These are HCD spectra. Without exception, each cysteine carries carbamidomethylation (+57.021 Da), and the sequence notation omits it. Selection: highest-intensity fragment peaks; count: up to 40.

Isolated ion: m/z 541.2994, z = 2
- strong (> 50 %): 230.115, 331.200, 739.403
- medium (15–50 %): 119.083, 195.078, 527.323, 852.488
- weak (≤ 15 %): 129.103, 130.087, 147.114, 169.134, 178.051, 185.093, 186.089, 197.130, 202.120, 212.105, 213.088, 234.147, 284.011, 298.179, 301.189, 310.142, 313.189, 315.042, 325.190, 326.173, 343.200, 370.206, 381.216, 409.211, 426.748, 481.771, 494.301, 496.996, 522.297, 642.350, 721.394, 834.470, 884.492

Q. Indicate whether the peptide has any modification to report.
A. Modifications to report: none.

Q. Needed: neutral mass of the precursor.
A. 1080.584 Da, obtained as 2 × (m/z − 1.00728).

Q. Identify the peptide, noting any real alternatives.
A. TQLPDPVPSK (confidence 0.99)

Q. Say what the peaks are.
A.
  147.11 y1
  234.15 y2
  331.20 y3
  527.32 y5
  642.35 y6
  739.40 y7
  370.21 y7++
  852.49 y8
  426.75 y8++
  230.12 b2
  343.20 b3
  129.10 y1-H2O
  130.09 y1-NH3
  313.19 y3-H2O
  721.39 y7-H2O
  834.47 y8-H2O
  481.77 y9-H2O++
  212.11 b2-H2O
  213.09 b2-NH3
  325.19 b3-H2O
  326.17 b3-NH3
  202.12 a2
  169.13 int PV-CO
  185.09 int PS
  197.13 int PV
  310.14 int PDP
  381.22 int PVPS
  409.21 int PDPV

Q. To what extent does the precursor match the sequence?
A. m/z calculated: 541.2980. Resulting error: +2.5 ppm.

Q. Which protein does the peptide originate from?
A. tRNA wybutosine-synthesizing protein 2 homolog (TRMT12, Q53H54), residues 87 to 96.